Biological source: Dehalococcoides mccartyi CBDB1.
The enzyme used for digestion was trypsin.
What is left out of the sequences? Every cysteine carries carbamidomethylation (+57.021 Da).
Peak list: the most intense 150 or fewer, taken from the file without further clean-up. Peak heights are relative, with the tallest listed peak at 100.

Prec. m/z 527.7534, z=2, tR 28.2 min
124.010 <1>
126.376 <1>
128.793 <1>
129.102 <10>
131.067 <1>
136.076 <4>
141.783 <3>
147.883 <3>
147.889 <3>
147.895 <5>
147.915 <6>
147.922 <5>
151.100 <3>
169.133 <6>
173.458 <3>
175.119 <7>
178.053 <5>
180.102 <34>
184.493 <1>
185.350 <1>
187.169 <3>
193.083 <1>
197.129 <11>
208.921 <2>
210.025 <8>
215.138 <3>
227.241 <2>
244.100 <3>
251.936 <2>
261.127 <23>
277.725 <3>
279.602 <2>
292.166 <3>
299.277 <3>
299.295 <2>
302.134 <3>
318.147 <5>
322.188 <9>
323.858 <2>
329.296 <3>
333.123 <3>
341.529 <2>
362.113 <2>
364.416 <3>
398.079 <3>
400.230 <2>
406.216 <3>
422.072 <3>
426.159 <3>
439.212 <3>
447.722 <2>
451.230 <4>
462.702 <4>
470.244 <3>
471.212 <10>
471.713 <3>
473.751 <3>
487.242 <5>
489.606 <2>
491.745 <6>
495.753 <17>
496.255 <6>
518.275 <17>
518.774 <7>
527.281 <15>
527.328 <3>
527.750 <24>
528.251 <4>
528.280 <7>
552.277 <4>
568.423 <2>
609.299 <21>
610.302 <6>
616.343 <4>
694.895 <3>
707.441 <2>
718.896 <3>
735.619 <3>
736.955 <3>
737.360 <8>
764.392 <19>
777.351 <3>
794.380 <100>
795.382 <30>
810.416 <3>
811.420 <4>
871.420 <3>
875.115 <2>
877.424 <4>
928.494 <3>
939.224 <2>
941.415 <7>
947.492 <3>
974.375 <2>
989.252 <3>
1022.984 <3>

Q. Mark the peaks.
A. [(794.380, "y7"), (795.382, "y7 isotope"), (527.750, "p++"), (261.127, "b2"), (609.299, "y5"), (495.753, "p-CH4SO++"), (197.129, "b2-CH4SO"), (471.212, "y8++"), (322.188, "y2"), (737.360, "y6"), (941.415, "y8"), (175.119, "y1"), (496.255, "p-CH4SO++ isotope"), (610.302, "y5 isotope"), (318.147, "b3"), (451.230, "y3"), (528.251, "p++ isotope"), (552.277, "y4"), (462.702, "y8-NH3++"), (439.212, "y8-CH4SO++"), (777.351, "y7-NH3"), (471.713, "y8++ isotope"), (333.123, "internal M(ox)GQ")]

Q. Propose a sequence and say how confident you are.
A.
- LM(ox)GQGTEFR: confident, 99%

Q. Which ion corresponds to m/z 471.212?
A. What appears at m/z 471.212 is y8++, namely the last 8 residues (MGQGTEFR), charge 2+.

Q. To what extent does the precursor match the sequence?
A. theoretical_mz=527.7529; error=+0.9 ppm.

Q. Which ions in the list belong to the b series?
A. b2 and b3.

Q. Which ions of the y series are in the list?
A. y1, y2, y3, y4, y5, y6, y7 and y8.